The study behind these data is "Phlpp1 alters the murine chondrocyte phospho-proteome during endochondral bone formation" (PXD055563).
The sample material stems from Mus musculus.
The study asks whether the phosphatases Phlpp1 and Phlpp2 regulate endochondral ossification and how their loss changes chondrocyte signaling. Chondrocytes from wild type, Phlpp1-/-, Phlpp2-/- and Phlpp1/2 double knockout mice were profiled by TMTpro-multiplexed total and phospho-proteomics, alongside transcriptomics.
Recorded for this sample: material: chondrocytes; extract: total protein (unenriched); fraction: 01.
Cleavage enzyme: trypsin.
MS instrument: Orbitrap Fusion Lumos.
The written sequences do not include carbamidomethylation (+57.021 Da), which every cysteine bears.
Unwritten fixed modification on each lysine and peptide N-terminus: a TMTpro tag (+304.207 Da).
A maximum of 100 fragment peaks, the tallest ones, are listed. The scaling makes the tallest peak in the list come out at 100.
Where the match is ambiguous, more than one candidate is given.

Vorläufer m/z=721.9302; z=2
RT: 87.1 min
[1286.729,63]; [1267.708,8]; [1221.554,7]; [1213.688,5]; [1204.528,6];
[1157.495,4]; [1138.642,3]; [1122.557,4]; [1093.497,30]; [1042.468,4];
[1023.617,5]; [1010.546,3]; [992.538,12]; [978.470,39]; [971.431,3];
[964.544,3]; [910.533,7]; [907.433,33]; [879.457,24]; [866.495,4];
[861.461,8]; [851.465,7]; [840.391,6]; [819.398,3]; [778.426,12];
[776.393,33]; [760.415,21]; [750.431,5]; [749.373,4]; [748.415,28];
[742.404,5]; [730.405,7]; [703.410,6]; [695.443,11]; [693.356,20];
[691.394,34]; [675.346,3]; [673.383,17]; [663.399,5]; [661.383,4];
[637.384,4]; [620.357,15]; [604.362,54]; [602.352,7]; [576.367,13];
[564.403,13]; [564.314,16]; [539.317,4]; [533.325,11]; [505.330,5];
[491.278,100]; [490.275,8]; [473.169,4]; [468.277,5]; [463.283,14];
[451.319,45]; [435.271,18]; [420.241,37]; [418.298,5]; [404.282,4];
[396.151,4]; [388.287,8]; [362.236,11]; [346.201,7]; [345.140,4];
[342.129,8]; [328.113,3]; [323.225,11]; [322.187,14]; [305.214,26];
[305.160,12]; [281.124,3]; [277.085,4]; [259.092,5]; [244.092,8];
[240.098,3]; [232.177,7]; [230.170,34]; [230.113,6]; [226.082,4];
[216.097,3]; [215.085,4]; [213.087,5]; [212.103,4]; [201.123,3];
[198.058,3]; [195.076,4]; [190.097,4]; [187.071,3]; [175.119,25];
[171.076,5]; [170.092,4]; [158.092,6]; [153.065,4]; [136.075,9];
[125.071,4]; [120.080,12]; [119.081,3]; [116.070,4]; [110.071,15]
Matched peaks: 451.319 is y(1); 564.403 is y(2); 695.443 is y(3); 910.533 is y(5); 1023.617 is y(6); 420.241 is b(1); 533.325 is b(2); 620.357 is b(3); 748.415 is b(4); 879.457 is b(5); 992.538 is b(6); 602.352 is b(3)-H2O; 730.405 is b(4)-H2O; 505.330 is a(2); 851.465 is a(5); 964.544 is a(6); 305.214 is cleaved tag
Candidate peptides:
1. DLSQMLK	very likely, 90%
2. DLSQMIK	long shot, 5%
Mods: only the fixed ones
Theoretical neutral mass: 1441.8460 Da
Precursor error: -0.1 ppm
Bonds covered: 6 of 6
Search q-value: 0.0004
Stretches of unproven order: none
Probably mixed in: GEISSTQDAMM(ox)EEIFR [z=3] - 175.119 is y(1); 322.187 is y(2); 435.271 is y(3); 491.278 is b(2); 564.314 is y(4); 604.362 is b(3); 691.394 is b(4); 693.356 is y(5); 778.426 is b(5); 840.391 is y(6); 971.431 is y(7); 1042.468 is y(8); 1122.557 is b(8); 1157.495 is y(9)